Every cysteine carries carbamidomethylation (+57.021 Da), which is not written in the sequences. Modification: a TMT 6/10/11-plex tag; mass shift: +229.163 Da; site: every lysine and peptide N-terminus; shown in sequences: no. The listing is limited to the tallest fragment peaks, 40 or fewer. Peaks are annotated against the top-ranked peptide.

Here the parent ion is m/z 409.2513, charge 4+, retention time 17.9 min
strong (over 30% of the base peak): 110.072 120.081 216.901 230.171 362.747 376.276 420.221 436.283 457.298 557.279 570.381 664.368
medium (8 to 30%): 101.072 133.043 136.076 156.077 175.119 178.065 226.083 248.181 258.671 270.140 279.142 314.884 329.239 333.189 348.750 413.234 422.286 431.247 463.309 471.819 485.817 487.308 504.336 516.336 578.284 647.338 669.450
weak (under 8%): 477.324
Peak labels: b2^2 = 362.747; imm(H) = 110.072; y1 = 376.276; imm(F) = 120.081; b3^2 = 436.283; intact tag = 230.171; y3 = 664.368; y2 = 504.336; y2-NH3 = 487.308; imm(C(cam)) = 133.043; b4^2 = 485.817; y3-NH3 = 647.338; imm(Q) = 101.072
Peptide candidates:
- KHFVCQK | 0.98
Molecular formula: C66[13C]12H127N16[15N]3O16S
Calculated monoisotopic mass: 1632.9743 Da
Bond coverage: 5 of 6
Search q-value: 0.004
Precursor neutral mass: 1632.976 Da
Probable second peptide in the scan: VQLVHSGTR (3+, m/z 409.25): y1 = 175.119; y3 = 333.189; y4 = 420.221; b2 = 457.298; y5 = 557.279; b3 = 570.381; b4 = 669.450

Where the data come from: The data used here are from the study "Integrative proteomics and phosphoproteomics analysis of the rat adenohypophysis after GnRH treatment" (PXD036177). Sample species: Rattus norvegicus. Recorded for this sample: material: adenohypophysis; multiplexed conditions: negative control and GnRH (gonadorelin) treated. Digestion protease: trypsin. Acquisition details: instrument Q Exactive HF, fragmentation HCD.